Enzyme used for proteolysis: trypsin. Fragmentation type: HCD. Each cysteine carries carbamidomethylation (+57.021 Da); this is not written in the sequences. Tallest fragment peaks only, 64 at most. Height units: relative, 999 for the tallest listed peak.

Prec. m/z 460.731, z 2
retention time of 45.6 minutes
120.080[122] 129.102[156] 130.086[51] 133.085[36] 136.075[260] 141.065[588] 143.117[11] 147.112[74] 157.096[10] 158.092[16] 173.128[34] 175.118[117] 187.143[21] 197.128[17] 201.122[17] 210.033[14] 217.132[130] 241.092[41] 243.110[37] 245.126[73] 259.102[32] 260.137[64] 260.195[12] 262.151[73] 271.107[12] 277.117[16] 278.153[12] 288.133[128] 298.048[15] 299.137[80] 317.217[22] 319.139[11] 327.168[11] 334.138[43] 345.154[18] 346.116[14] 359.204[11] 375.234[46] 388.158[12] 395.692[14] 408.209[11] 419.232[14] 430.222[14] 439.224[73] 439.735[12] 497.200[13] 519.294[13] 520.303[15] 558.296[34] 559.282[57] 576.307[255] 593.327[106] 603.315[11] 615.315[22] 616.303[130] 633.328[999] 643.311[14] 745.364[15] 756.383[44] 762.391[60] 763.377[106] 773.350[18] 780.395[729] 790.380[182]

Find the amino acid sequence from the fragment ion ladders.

Since the precursor at m/z 460.731 has charge 2+, its neutral mass is 919.447 Da.

y series | from C-terminus | start H2O + H+ (19.018):
y1 175.118: +156.100 = R
y2 262.151: +87.033 = S
y3 375.234: +113.083 = L/I
y5 576.307: +201.073 = maybe N + S; order not shown
y6 633.328: +57.021 = G
y7 780.395: +147.067 = F
From the last y ion up to MH+: 140.06 = P with the terminal +43.01

From a start of one proton (1.007), the b ions read from the N-terminal end:
b1 141.065: +140.058 = P with the terminal +43.01
b2 288.133: +147.068 = F
b3 345.154: +57.021 = G

Combined: (+43.01)-PFG<201.073>LSR. These steps give only the mass of each gap. L stands for leucine or isoleucine, which have the same mass.

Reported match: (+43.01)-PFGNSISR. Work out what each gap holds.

201.073: NS, 201.075 by calculation
Whole peptide: calculated 919.451 Da, measured 919.447.

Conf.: 0.99
Marked peaks: y6 = 633.328, y7 = 780.395, b1 = 141.065, y5 = 576.307, y6-NH3 = 616.303, b2 = 288.133, imm. F = 120.080, y1 = 175.118, y7-NH3 = 763.377, y2 = 262.151, y2-NH3 = 245.126, a2 = 260.137, y7-H2O = 762.391, y5-NH3 = 559.282, y3 = 375.234, int. GNS-H2O = 241.092, y5-H2O = 558.296, int. SI-CO = 173.128, int. GNS = 259.102, y6-H2O = 615.315, b3 = 345.154, int. SI = 201.122, y1-NH3 = 158.092, int. FGN = 319.139